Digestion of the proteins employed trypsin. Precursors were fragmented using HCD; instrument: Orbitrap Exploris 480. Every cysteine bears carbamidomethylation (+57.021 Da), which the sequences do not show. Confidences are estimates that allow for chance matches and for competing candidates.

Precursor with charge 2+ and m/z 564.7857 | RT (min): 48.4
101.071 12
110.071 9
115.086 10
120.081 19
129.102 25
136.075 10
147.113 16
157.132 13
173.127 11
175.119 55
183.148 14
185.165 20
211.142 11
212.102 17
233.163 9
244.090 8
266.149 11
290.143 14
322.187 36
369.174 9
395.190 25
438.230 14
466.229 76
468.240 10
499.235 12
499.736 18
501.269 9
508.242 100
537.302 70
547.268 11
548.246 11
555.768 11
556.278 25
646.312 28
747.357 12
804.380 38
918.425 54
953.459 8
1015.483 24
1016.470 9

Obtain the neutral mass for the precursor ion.
First m/z − 1.00728, then × 2: 1127.557 Da.

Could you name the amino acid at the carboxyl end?
The residue is arginine (R).

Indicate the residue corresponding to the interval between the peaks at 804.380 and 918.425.
Gap of 114.045 observed, consistent with residue mass 114.043 for asparagine (N).

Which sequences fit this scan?
#1 IPNGTGGLEDR | near certain, 99%

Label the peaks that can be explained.
  175.119 y1
  290.143 y2
  646.312 y6
  747.357 y7
  804.380 y8
  918.425 y9
  1015.483 y10
  508.242 y10++
  211.142 b2
  499.235 y10-H2O++
  499.736 y10-NH3++
  466.229 b5-NH3
  183.148 a2
  556.278 precursor-NH3++
  212.102 internal-PN